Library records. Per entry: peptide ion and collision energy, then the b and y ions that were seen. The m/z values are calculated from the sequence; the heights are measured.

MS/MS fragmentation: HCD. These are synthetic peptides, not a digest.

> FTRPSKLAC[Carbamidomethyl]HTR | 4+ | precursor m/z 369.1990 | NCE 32
[175.119 27] y1
[203.116 2] b3++
[207.116 13] y3++
[249.123 3] b2
[276.167 41] y2
[287.132 18] y4++
[322.650 29] y5++
[357.191 4] y9+++
[379.192 14] y6++
[405.224 9] b3
[409.224 14] y10+++
[413.226 57] y3
[415.748 1] b7++
[442.907 72] y11+++
[443.240 59] y7++
[451.266 1] b8++
[486.756 5] y8++
[535.282 17] y9++
[573.256 75] y4
[589.309 3] b5
[644.293 100] y5
[717.404 5] b6
[757.377 27] y6
[885.472 2] y7
[972.504 4] y8

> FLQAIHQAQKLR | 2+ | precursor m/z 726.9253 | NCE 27
[175.119 19] y1
[261.160 9] b2
[288.203 9] y2
[416.298 5] y3
[440.759 11] y7++
[460.255 50] b4
[497.301 6] y8++
[532.820 17] y9++
[544.357 9] y4
[573.340 14] b5
[596.849 44] y10++
[615.394 21] y5
[653.391 19] y11++
[710.398 20] b6
[743.452 36] y6
[838.457 13] b7
[880.511 100] y7
[909.494 6] b8
[993.595 33] y8
[1037.553 6] b9
[1064.632 29] y9
[1165.648 3] b10
[1192.691 15] y10
[1278.732 5] b11

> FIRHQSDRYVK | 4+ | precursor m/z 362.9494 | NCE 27
[147.113 12] y1
[209.134 1] b3++
[246.181 2] y2
[261.160 2] b2
[277.664 10] b4++
[283.176 6] y4++
[340.690 2] y5++
[341.693 4] b5++
[344.846 4] y8+++
[347.518 7] b8+++
[384.206 14] y6++
[385.209 4] b6++
[396.879 52] y9+++
[401.872 7] b9+++
[409.245 2] y3
[417.261 7] b3
[434.574 100] y10+++
[442.722 3] b7++
[448.235 9] y7++
[516.765 6] y8++
[520.773 7] b8++
[554.320 11] b4
[594.815 2] y9++
[602.305 4] b9++
[680.373 2] y5
[767.405 7] y6
[895.463 1] y7